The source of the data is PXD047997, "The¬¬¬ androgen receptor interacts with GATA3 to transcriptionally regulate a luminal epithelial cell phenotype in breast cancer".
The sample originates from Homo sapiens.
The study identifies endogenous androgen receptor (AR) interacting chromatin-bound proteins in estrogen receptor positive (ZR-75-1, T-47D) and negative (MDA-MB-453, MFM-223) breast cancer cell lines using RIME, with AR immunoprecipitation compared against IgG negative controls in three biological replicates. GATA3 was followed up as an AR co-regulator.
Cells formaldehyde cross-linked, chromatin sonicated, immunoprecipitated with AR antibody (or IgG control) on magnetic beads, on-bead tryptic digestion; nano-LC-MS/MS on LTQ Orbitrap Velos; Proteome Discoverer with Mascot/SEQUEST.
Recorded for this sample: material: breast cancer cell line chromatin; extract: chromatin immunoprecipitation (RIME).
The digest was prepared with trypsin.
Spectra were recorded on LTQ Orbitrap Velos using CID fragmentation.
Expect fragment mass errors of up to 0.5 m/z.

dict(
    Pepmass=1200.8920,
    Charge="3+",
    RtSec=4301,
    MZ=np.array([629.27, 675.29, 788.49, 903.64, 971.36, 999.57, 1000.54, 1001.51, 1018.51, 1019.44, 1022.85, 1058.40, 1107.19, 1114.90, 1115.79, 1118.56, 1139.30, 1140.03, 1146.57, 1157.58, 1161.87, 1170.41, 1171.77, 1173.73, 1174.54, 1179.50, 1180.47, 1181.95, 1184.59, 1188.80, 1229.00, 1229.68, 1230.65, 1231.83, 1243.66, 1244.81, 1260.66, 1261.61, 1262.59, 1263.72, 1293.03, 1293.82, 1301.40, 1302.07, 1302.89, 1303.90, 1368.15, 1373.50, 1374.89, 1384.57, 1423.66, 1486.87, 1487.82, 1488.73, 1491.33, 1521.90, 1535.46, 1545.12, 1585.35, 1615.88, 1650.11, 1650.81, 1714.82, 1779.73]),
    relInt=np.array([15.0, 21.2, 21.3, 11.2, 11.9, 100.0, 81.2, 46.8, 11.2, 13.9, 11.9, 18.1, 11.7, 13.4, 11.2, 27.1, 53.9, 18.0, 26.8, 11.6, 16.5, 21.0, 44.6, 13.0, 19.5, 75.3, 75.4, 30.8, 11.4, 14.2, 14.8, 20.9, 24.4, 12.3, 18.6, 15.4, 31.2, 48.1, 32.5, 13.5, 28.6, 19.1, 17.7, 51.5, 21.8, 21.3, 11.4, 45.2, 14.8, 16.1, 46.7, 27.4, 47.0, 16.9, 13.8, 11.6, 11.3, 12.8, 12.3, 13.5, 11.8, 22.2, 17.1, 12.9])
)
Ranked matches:
#1 ADAQQNKFNKDQQSAFYEILN[Deamidated]M[Oxidation]PNLNEEQR: less likely, 30%
#2 ADAQQN[Deamidated]KFNKDQQSAFYEILNM[Oxidation]PNLNEEQR: less likely, 20%
#3 ADAQ[Deamidated]QNKFNKDQQSAFYEILNM[Oxidation]PNLNEEQR: less likely, 10%
#4 ADAQQNKFN[Deamidated]KDQQSAFYEILNM[Oxidation]PNLNEEQR: less likely, 10%
Observed mass: 3599.654 Da
Annotation, assuming the first:
675.29: y5
788.49: y6
999.57: y8
1000.54: y8 M+1
1107.19: y18(2+)
1139.30: y28(3+)
1146.57: y9
1229.00: y20(2+)
1243.66: b11-NH3 or y10-H2O
1260.66: b11
1261.61: y10
1262.59: y10 M+1
1302.07: b22(2+)
1487.82: y12
1488.73: y12 M+1
1535.46: y25-H2O(2+)
1585.35: b27(2+)
1650.11: b28(2+)
1779.73: y14